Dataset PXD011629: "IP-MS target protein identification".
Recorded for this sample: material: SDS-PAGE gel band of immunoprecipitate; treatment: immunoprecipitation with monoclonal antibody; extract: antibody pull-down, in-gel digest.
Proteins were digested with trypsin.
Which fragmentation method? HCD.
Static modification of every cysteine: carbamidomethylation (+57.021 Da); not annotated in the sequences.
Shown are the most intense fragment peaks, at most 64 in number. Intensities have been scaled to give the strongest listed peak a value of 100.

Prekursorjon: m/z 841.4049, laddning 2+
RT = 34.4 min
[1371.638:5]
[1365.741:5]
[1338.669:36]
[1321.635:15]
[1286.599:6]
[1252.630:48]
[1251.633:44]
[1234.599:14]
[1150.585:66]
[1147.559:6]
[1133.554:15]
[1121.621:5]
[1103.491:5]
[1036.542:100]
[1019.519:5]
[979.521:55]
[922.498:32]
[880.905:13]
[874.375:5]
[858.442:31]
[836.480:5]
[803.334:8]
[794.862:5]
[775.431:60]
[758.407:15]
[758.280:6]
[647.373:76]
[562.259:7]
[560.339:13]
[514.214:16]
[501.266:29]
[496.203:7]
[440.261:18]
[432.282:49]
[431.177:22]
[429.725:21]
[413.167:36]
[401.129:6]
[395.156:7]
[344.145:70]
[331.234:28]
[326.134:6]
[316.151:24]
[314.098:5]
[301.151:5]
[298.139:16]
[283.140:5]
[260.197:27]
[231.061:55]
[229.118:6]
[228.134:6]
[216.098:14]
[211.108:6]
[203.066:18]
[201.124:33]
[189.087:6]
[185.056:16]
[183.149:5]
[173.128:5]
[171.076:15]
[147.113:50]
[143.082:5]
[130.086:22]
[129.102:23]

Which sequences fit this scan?
- DDLSTNGGFQSQTAIK: 0.99

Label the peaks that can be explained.
y1-H2O 129.102
y1-NH3 130.086
y1 147.113
ST-H2O internal 171.076
LS-CO internal 173.128
ST internal 189.087
LS internal 201.124
a2 203.066
TN internal 216.098
DL internal 229.118
b2 231.061
y2 260.197
QTA-H2O internal 283.140
QTA internal 301.151
a3 316.151
b3-H2O 326.134
y3 331.234
b3 344.145
b4-H2O 413.167
b4 431.177
y4 432.282
b5-H2O 514.214
y5 560.339
y6 647.373
y7-NH3 758.407
y7 775.431
y8 922.498
y9 979.521
y10-NH3 1019.519
y10 1036.542
y11-NH3 1133.554
y11 1150.585
y12-NH3 1234.599
y12 1251.633
y12 iso1 1252.630
y13-NH3 1321.635
y13 1338.669

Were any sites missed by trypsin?
It has none.